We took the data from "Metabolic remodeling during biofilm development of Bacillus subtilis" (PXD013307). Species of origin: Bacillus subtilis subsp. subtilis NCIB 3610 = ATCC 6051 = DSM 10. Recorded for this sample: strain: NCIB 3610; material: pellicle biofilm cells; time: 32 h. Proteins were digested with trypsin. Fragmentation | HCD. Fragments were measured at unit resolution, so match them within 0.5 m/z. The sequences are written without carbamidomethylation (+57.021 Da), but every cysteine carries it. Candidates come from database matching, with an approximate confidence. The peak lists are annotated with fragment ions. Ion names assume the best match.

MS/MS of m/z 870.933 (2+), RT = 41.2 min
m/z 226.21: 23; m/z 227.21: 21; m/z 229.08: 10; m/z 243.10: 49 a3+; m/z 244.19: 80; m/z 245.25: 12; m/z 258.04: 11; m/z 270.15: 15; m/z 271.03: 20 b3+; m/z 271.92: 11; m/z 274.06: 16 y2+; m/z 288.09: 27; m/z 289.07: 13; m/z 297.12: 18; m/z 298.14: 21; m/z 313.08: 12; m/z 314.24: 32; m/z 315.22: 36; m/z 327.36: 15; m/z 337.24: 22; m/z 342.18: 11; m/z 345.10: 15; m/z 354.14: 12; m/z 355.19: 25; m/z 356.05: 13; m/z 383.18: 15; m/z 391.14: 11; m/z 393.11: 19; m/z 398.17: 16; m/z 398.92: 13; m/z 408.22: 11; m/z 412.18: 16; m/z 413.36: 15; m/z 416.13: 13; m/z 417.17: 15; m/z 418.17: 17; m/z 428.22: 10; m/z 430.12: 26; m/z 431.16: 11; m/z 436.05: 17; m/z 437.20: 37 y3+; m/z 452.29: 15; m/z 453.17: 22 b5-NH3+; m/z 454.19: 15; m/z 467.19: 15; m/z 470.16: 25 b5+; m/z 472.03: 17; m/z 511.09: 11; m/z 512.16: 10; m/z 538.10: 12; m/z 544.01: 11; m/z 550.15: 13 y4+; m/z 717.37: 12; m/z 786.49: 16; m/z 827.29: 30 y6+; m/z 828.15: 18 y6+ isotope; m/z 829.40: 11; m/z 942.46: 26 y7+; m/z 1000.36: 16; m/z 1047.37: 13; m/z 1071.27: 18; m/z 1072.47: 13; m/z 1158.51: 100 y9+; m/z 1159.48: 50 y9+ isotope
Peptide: GVNQAISEDYNLYVR
Confidence: 0.99
Mods: none | Molecular formula: C76H117N21O26 | Share of listed intensity explained: 31% | Bond coverage: 8 of 14 | Protein: Probable HTH-type transcriptional repressor ExuR (exuR, Q9JMQ1) | Species: Bacillus subtilis | Order taken from the database: G1-N3, Q4-A5, S7-E8, Y10-N11, V14-R15